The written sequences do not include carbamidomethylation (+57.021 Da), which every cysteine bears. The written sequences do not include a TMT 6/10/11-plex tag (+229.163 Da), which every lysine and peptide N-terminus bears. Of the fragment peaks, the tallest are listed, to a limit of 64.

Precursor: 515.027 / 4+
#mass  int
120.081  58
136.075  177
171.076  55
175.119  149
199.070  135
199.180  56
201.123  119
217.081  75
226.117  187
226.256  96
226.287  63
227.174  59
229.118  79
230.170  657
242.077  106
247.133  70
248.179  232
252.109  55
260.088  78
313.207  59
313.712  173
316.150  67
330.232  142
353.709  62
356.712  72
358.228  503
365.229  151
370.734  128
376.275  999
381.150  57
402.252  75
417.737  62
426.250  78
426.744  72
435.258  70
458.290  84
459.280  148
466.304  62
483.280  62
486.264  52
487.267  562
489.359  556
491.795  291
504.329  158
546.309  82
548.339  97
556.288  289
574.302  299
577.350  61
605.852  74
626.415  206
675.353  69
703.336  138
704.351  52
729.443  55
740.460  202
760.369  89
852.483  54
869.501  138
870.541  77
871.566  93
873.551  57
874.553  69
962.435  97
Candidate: QESEGSDLLENHIK - 99%
Modifications: only the fixed ones; Calculated monoisotopic mass: 2056.0842 Da; Bonds covered: 12 of 13; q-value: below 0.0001; Residues whose order the peaks leave open: E4-G5
Annotation: 376.275 = y(1) | 489.359 = y(2) | 626.415 = y(3) | 313.712 = y(3)^2 | 740.460 = y(4) | 370.734 = y(4)^2 | 869.501 = y(5) | 435.258 = y(5)^2 | 491.795 = y(6)^2 | 548.339 = y(7)^2 | 605.852 = y(8)^2 | 358.228 = b(1) | 487.267 = b(2) | 574.302 = b(3) | 760.369 = b(5) | 852.483 = y(5)-17 | 426.250 = y(5)-18^2 | 426.744 = y(5)-17^2 | 483.280 = y(6)-17^2 | 556.288 = b(3)-18 | 330.232 = a(1) | 459.280 = a(2) | 546.309 = a(3) | 199.070 = internal ES-18 | 199.180 = internal LL-28 | 201.123 = internal DL-28 | 217.081 = internal ES | 227.174 = internal LL | 229.118 = internal DL | 242.077 = internal GSD-18 | 252.109 = internal NH | 260.088 = internal GSD | 316.150 = internal SDL | 381.150 = internal ENH | 230.170 = intact tag

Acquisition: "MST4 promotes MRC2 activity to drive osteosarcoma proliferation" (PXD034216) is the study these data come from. Species of origin: Homo sapiens. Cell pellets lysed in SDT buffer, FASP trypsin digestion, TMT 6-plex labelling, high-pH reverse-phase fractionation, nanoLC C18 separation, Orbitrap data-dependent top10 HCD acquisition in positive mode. Recorded for this sample: strain: SaOS-2; material: osteosarcoma cells; tmt mix: MST4 overexpression and empty vector control, three replicates each. Proteolytic enzyme: trypsin. These are HCD spectra acquired on Orbitrap Fusion.